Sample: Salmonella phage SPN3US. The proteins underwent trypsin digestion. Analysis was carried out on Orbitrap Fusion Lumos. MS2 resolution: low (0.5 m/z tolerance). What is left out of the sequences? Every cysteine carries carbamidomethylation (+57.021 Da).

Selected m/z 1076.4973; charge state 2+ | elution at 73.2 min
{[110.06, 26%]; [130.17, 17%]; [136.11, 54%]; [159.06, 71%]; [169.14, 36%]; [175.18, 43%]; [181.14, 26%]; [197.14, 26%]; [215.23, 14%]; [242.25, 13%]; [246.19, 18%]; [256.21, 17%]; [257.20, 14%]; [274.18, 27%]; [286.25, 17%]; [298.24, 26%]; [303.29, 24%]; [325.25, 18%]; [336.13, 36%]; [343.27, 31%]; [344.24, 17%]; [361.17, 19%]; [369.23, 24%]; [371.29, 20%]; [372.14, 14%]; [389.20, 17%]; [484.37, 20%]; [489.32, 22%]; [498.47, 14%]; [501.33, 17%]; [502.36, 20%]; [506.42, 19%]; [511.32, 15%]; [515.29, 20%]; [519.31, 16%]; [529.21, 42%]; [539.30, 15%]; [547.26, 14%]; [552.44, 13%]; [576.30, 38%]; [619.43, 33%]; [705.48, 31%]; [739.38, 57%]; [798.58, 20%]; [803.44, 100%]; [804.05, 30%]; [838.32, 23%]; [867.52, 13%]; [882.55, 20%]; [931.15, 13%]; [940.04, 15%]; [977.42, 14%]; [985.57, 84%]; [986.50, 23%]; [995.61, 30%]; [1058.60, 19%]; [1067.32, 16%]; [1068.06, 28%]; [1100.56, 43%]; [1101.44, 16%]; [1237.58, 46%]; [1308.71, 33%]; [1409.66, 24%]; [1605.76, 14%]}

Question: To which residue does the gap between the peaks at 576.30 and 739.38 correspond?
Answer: Peak-to-peak difference 163.08; matches tyrosine (Y), residue mass 163.06.

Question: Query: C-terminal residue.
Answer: Arginine (R).

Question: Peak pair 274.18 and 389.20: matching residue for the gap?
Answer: Observed difference: 115.02. Matching residue: aspartate (D). Residue mass: 115.03.

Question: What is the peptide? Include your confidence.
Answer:
- WSDGTPVTAHDFVYSWQR: near certain

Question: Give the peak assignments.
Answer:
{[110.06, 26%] imm. H; [130.17, 17%] n/a; [136.11, 54%] imm. Y; [159.06, 71%] n/a; [169.14, 36%] n/a; [175.18, 43%] y1; [181.14, 26%] n/a; [197.14, 26%] n/a; [215.23, 14%] n/a; [242.25, 13%] n/a; [246.19, 18%] a2; [256.21, 17%] b2-H2O; [257.20, 14%] n/a; [274.18, 27%] b2; [286.25, 17%] y2-NH3; [298.24, 26%] n/a; [303.29, 24%] y2; [325.25, 18%] n/a; [336.13, 36%] n/a; [343.27, 31%] n/a; [344.24, 17%] n/a; [361.17, 19%] a3; [369.23, 24%] n/a; [371.29, 20%] b3-H2O; [372.14, 14%] n/a; [389.20, 17%] b3; [484.37, 20%] n/a; [489.32, 22%] y3; [498.47, 14%] n/a; [501.33, 17%] n/a; [502.36, 20%] n/a; [506.42, 19%] n/a; [511.32, 15%] n/a; [515.29, 20%] n/a; [519.31, 16%] a5; [529.21, 42%] b5-H2O; [539.30, 15%] n/a; [547.26, 14%] b5; [552.44, 13%] n/a; [576.30, 38%] y4; [619.43, 33%] y9++; [705.48, 31%] y11++; [739.38, 57%] y5; [798.58, 20%] n/a; [803.44, 100%] y13++; [804.05, 30%] n/a; [838.32, 23%] y6; [867.52, 13%] n/a; [882.55, 20%] y15++; [931.15, 13%] y16-H2O++; [940.04, 15%] y16++; [977.42, 14%] n/a; [985.57, 84%] y7; [986.50, 23%] y7 13C; [995.61, 30%] n/a; [1058.60, 19%] n/a; [1067.32, 16%] n/a; [1068.06, 28%] n/a; [1100.56, 43%] y8; [1101.44, 16%] y8 13C; [1237.58, 46%] y9; [1308.71, 33%] y10; [1409.66, 24%] y11; [1605.76, 14%] y13}

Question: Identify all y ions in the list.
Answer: y1, y2, y3, y4, y5, y6, y7, y8, y9, y10, y11, y13, y15 and y16.

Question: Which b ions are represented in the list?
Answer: b2, b3 and b5.

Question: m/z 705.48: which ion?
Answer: Ion y11++ is the peak at m/z 705.48: the last 11 residues (TAHDFVYSWQR), charge 2+.

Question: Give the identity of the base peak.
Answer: That's y13++ at m/z 803.44, in other words the last 13 residues (PVTAHDFVYSWQR), charge 2+.